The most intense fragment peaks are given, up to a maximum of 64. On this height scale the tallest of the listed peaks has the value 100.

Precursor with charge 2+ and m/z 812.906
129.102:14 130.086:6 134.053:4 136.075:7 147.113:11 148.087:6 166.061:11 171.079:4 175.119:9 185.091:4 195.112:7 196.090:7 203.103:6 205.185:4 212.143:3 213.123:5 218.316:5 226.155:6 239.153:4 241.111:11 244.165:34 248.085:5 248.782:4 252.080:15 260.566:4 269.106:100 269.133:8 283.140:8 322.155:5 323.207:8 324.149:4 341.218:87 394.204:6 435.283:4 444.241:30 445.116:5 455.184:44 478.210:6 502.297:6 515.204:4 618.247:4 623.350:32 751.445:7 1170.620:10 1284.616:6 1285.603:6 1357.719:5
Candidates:
* MHWYQQKPGQPPK (confidence 0.99)
Intensity explained: 68%; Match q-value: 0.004
Assigned peaks:
y1: 147.11
y2: 244.17
y3: 341.22
y6: 623.35
y7: 751.45
y10: 1170.62
b2: 269.11
b3: 455.18
b4: 618.25
y1-H2O: 129.10
y1-NH3: 130.09
y2-H2O: 226.16
y3-H2O: 323.21
a2: 241.11
internal-PP: 195.11
internal-PGQ: 283.14
internal-WYQ: 478.21
imm. Y: 136.08

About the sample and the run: Proteolysis: trypsin. The instrument in this experiment was Q Exactive; ions were fragmented by HCD.